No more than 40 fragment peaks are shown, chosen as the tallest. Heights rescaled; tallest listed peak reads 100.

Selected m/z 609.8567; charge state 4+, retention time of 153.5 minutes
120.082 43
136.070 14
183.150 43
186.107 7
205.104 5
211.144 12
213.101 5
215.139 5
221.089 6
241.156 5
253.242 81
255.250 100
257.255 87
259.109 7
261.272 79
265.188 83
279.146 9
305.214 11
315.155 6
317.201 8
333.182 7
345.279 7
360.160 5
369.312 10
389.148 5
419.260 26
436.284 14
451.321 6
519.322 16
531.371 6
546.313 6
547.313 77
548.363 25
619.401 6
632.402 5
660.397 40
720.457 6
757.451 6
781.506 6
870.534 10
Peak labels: 451.321: y1 +K[+304.2071]; 548.363: y2 +P; 619.401: y3 +A; 720.457: y4 +T; 419.260: b1 +[+304.2071]-N; 547.313: b2 +Q; 660.397: b3 +L; 757.451: b4 +P; 870.534: b5 +L; 519.322: a2; 632.402: a3; 120.082: immonium F; 305.214: tag ion
ID: [+304.2071]-NQLPLVIEFTEQTAPK[+304.2071] (99%)
Molecular formula: C99[13C]14H184N22[15N]4O32 | Monoisotopic mass: 2435.3921 Da | Precursor mass error: +2.3 ppm | Bond coverage: 9 of 15 | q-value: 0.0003

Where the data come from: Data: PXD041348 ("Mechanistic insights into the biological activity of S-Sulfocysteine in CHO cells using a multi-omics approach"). The sample was taken from Cricetulus griseus. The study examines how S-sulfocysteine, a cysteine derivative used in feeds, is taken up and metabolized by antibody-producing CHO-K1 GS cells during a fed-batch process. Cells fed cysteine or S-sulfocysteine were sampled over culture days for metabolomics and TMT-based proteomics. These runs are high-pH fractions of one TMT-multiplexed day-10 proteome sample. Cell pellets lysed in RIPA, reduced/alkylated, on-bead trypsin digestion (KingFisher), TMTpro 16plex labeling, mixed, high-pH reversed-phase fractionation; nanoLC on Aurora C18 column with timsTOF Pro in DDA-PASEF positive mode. Sample details: run type: fraction series; strain: CHO-K1 GS; material: cells; extract: tryptic peptides, high pH reversed-phase fraction; fraction: fraction 3. Digestion: trypsin. The experiment used timsTOF Pro as its mass spectrometer.